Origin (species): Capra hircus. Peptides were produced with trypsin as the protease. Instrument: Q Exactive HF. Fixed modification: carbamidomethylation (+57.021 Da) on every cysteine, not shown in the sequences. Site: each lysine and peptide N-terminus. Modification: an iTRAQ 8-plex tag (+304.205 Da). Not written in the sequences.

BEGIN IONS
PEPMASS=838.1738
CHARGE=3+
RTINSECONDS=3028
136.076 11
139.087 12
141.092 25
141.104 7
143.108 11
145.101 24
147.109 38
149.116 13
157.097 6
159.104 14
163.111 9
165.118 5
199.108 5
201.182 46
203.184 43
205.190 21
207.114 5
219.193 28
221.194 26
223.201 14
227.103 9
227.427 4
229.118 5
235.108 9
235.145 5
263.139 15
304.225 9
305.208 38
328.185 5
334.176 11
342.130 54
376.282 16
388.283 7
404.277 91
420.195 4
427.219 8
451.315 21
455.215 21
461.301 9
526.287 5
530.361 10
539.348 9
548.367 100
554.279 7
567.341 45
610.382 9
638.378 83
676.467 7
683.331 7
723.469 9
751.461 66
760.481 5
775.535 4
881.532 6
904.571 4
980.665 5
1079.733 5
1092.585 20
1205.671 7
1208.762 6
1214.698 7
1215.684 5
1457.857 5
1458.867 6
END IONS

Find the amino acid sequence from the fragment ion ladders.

Precursor record: m/z 838.1738 | charge 3+ | neutral mass 2511.500 Da.

y ladder as read from the C-terminus, with water plus a proton (19.018) as the base:
y1 451.315: +432.297 = K(+304.21)
y2 548.367: +97.052 = P
y3 980.665: +432.298 = K(+304.21)
y4 1079.733: +99.068 = V
Intact peptide (MH+) less the final y ion: 1432.77 = an unresolved gap

Stepping through the b ions from the N-terminus, beginning from a proton (1.007):
b1 404.277: +403.270 = V with the terminal +304.21
b2 567.341: +163.064 = Y
b3 638.378: +71.037 = A
b4 751.461: +113.083 = L/I
b? 1092.585: +341.124 = an unresolved gap
b? 1205.671: +113.086 = L/I

Across the two ladders, b 1205.671 to the complement of y 1079.733: 228.11 = tentatively D + L/I, or E + V, or M + P, order unknown

Together the steps give VYAL{341.124}L{228.11}VKPK, with each open stretch written as its mass. I and L are not distinguished.

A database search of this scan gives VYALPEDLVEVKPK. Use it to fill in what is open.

341.124 Da is PED, whose residues add up to 341.122.
228.11 Da is VE, whose residues add up to 228.111.
Total: 2511.508 Da calculated, 2511.500 Da from the precursor.

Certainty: confident, 99%
Explained peaks: 136.076 is Y immonium, 199.108 is PE-CO internal, 207.114 is YA-CO internal, 227.103 is PE internal, 229.118 is DL internal, 235.108 is YA internal, 305.208 is tag ion, 328.185 is DLV internal, 342.130 is PED internal, 376.282 is a1, 404.277 is b1, 451.315 is y1, 530.361 is y2-H2O, 539.348 is a2, 548.367 is y2, 554.279 is PEDLV internal, 567.341 is b2, 610.382 is a3, 638.378 is b3, 723.469 is a4, 751.461 is b4, 760.481 is VEVK internal, 881.532 is y10^2, 980.665 is y3, 1079.733 is y4, 1092.585 is b7, 1205.671 is b8